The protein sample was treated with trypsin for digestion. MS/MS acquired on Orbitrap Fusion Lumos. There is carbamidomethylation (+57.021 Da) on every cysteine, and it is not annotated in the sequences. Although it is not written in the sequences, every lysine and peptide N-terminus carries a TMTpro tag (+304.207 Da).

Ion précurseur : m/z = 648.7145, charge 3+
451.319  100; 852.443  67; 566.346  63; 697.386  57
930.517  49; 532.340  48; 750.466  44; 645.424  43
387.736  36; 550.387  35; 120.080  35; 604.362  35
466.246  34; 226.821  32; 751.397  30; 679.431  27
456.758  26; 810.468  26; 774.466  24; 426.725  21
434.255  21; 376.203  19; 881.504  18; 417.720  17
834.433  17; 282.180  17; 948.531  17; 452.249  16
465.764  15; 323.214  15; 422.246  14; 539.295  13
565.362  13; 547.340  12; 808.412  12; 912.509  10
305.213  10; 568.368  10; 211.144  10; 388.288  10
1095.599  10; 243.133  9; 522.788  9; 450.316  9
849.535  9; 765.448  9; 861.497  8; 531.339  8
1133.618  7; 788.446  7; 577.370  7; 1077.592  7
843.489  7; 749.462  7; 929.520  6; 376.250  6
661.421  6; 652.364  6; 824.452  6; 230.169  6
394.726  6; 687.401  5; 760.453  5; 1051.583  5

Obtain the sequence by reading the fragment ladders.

From precursor m/z 648.7145 and charge 3+, the neutral mass comes to 1943.122 Da.

y ladder from the C-terminus, baseline water + proton = 19.018:
y1 451.319: +432.301 = K(+304.21)
y2 550.387: +99.068 = V
y3 679.431: +129.044 = E
y4 750.466: +71.035 = A
y5 849.535: +99.069 = V
Last y -> MH+ (whole peptide): 1094.59 = a stretch that the mass alone does not identify

b series from the N-terminal end, starting value H+ (1.007):
b1 376.250: +375.243 = A with the terminal +304.21
b(n) 532.340: +156.090 = a gap that could be R, or G + V
b(n) 645.424: +113.084 = L/I
b(n) 774.466: +129.042 = E
b(n) 861.497: +87.031 = S
b(n) 948.531: +87.034 = S
b(n) 1095.599: +147.068 = F

Reading, N- to C-terminus: A[156.090 Da]LESSFVAEVK (unresolved stretches are given as masses). L stands for leucine or isoleucine, which have the same mass.

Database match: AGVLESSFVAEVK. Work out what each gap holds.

GV weighs 156.090, for the gap of 156.090.
Total: 1943.122 Da calculated, 1943.122 Da from the precursor.

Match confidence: 99%
Fragment assignments:
451.319,y1
930.517,b7-H2O
532.340,b3
750.466,y4
645.424,b4
550.387,y2
120.080,immonium F
679.431,y3
774.466,b5
948.531,b7
305.213,intact tag
1095.599,b8
849.535,y5
861.497,b6
1077.592,b8-H2O
843.489,b6-H2O
376.250,b1
661.421,y3-H2O